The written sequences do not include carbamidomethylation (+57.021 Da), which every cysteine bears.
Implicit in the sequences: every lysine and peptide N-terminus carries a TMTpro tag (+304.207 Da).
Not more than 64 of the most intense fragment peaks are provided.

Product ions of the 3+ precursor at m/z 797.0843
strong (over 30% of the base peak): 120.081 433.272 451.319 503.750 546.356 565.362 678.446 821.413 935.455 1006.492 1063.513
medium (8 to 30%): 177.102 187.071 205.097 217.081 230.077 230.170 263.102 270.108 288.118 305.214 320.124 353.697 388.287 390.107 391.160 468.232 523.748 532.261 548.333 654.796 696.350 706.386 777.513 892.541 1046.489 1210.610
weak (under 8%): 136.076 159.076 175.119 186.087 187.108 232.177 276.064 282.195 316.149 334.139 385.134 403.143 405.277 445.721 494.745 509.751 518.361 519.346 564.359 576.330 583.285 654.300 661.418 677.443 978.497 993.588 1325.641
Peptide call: QLCDNAGFDATDVLNK
ID confidence: confident
Runners-up: none
PTMs: only the fixed ones
Molecular formula: C90[13C]14H167N23[15N]4O34S
Share of listed intensity explained: 74%
From protein: T-complex protein 1 subunit eta (CCT7, Q9SF16)
Residues: 451-466
Neutral mass: 2388.231 Da
Matched peaks:
120.081,immonium F
159.076,int(DA-CO)
177.102,int(GF-CO)
186.087,int(NA)
187.071,int(DA)
205.097,int(GF)
217.081,int(TD)
230.077,int(DN)
263.102,int(FD)
270.108,int(DAT-H2O)
276.064,int(CD)
288.118,int(DAT)
305.214,intact tag
316.149,int(TDV)
320.124,int(GFD)
334.139,int(FDA)
390.107,int(CDN)
391.160,int(AGFD)
403.143,int(DATD)
405.277,a1
433.272,b1
451.319,y1
518.361,a2
546.356,b2
548.333,y2-NH3
565.362,y2
661.418,y3-NH3
678.446,y3
706.386,b3
777.513,y4
821.413,b4
892.541,y5
935.455,b5
978.497,a6
993.588,y6
1006.492,b6
1046.489,b7-NH3
1063.513,b7

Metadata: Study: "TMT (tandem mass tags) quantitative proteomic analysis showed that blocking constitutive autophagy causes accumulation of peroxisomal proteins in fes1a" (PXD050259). The biological source of the sample is Arabidopsis thaliana. Proteolysis was carried out with trypsin. How were the spectra acquired? On Q Exactive HF, using HCD.